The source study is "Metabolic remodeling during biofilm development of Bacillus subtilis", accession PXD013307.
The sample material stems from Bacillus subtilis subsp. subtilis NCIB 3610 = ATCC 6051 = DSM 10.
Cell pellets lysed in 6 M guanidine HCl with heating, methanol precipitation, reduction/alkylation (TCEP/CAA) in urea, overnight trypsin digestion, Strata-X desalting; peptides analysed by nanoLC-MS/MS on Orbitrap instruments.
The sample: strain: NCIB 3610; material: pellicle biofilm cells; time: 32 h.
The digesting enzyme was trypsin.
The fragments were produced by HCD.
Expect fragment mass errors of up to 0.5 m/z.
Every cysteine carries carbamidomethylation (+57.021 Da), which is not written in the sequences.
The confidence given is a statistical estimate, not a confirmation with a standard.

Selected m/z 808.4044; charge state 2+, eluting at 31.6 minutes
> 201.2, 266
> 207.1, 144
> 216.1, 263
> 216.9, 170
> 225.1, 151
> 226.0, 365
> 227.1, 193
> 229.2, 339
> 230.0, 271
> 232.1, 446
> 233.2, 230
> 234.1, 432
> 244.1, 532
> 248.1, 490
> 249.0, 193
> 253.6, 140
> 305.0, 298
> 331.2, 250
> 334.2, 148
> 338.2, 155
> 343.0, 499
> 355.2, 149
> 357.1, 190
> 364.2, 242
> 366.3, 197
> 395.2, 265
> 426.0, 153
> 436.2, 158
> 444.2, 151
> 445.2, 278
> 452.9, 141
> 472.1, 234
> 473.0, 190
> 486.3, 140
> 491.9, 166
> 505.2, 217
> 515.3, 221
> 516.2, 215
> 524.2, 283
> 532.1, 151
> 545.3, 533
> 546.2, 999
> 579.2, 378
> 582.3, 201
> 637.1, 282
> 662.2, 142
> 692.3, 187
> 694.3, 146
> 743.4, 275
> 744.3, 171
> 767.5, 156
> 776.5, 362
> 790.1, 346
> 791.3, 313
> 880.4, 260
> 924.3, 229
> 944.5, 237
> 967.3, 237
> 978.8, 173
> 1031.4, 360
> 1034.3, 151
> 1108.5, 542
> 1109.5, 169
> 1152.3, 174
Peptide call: VENELSHDIAIM(+15.99)TK - 99%
Mods: oxidation on M12 | Chemical formula: C68H114N18O25S | Explained intensity: 27% | Bonds covered: 10 of 13 | Measured neutral mass: 1614.794 Da
Identified fragments:
> 201.2, 266 "a(2)"
> 207.1, 144 "unassigned"
> 216.1, 263 "unassigned"
> 216.9, 170 "unassigned"
> 225.1, 151 "unassigned"
> 226.0, 365 "unassigned"
> 227.1, 193 "unassigned"
> 229.2, 339 "b(2)"
> 230.0, 271 "unassigned"
> 232.1, 446 "unassigned"
> 233.2, 230 "unassigned"
> 234.1, 432 "unassigned"
> 244.1, 532 "unassigned"
> 248.1, 490 "y(2)"
> 249.0, 193 "unassigned"
> 253.6, 140 "unassigned"
> 305.0, 298 "unassigned"
> 331.2, 250 "unassigned"
> 334.2, 148 "unassigned"
> 338.2, 155 "unassigned"
> 343.0, 499 "b(3)"
> 355.2, 149 "unassigned"
> 357.1, 190 "unassigned"
> 364.2, 242 "unassigned"
> 366.3, 197 "unassigned"
> 395.2, 265 "y(3)"
> 426.0, 153 "unassigned"
> 436.2, 158 "unassigned"
> 444.2, 151 "a(4)"
> 445.2, 278 "unassigned"
> 452.9, 141 "unassigned"
> 472.1, 234 "b(4)"
> 473.0, 190 "unassigned"
> 486.3, 140 "unassigned"
> 491.9, 166 "unassigned"
> 505.2, 217 "unassigned"
> 515.3, 221 "unassigned"
> 516.2, 215 "unassigned"
> 524.2, 283 "unassigned"
> 532.1, 151 "unassigned"
> 545.3, 533 "unassigned"
> 546.2, 999 "unassigned"
> 579.2, 378 "y(5)"
> 582.3, 201 "unassigned"
> 637.1, 282 "unassigned"
> 662.2, 142 "unassigned"
> 692.3, 187 "y(6)"
> 694.3, 146 "y(12)²⁺"
> 743.4, 275 "unassigned"
> 744.3, 171 "unassigned"
> 767.5, 156 "unassigned"
> 776.5, 362 "unassigned"
> 790.1, 346 "unassigned"
> 791.3, 313 "unassigned"
> 880.4, 260 "unassigned"
> 924.3, 229 "b(8)"
> 944.5, 237 "y(8)"
> 967.3, 237 "unassigned"
> 978.8, 173 "unassigned"
> 1031.4, 360 "y(9)"
> 1034.3, 151 "unassigned"
> 1108.5, 542 "b(10)"
> 1109.5, 169 "b(10)+i"
> 1152.3, 174 "unassigned"